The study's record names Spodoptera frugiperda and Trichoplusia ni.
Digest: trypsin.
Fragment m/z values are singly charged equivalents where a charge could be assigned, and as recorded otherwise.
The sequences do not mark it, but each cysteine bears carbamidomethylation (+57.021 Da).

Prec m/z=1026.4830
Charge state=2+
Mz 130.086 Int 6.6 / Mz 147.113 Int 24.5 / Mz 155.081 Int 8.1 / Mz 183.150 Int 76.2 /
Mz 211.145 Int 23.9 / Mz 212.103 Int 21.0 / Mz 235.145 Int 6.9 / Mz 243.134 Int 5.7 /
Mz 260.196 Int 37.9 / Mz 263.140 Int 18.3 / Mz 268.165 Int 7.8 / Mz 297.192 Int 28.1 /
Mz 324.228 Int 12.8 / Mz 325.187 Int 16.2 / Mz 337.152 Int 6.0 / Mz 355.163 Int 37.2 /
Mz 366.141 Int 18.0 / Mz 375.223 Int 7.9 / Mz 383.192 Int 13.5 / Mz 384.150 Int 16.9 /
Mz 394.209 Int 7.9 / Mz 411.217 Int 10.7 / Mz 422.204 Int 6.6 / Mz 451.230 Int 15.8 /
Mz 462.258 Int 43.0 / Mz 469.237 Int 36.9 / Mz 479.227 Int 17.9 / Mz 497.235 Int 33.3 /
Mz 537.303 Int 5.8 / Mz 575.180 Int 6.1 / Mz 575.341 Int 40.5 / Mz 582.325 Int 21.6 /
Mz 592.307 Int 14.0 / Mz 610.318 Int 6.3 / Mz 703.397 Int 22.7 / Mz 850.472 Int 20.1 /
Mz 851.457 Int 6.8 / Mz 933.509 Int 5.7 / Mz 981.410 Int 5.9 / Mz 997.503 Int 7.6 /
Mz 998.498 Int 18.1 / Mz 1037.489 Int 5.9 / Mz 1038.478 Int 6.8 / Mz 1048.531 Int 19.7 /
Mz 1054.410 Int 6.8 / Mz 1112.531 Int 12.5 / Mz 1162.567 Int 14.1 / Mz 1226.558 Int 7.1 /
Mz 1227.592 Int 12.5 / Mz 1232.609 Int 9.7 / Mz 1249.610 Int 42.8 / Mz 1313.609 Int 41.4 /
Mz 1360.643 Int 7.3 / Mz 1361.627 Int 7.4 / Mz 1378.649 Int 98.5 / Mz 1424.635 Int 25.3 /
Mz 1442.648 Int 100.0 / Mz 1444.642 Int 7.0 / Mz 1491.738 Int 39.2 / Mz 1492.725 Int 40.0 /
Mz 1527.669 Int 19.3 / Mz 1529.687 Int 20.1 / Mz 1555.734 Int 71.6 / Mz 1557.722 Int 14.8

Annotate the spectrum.
147.11 is y1 | 260.20 is y2 | 375.22 is y3 | 462.26 is y4 | 575.34 is y5 | 703.40 is y6 | 850.47 is y7 | 997.50 is y8 | 1112.53 is y9 | 1226.56 is y10 | 1313.61 is y11 | 1442.65 is y12 | 1555.73 is y13 | 384.15 is b5 | 497.24 is b6 | 610.32 is b7 | 130.09 is y1-NH3 | 933.51 is y8-CH4SO | 1048.53 is y9-CH4SO | 1162.57 is y10-CH4SO | 1249.61 is y11-CH4SO | 1378.65 is y12-CH4SO | 1424.64 is y12-H2O | 1491.74 is y13-CH4SO | 366.14 is b5-H2O | 479.23 is b6-H2O | 592.31 is b7-H2O | 582.33 is a7 | 155.08 is int. GP | 183.15 is int. PI-CO | 211.15 is int. PI | 212.10 is int. GGP | 243.13 is int. LE | 268.17 is int. GPI | 324.23 is int. PIL | 325.19 is int. GGPI

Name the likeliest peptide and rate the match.
GDGGPILESNDM(+15.99)FQLSDIK (very strong)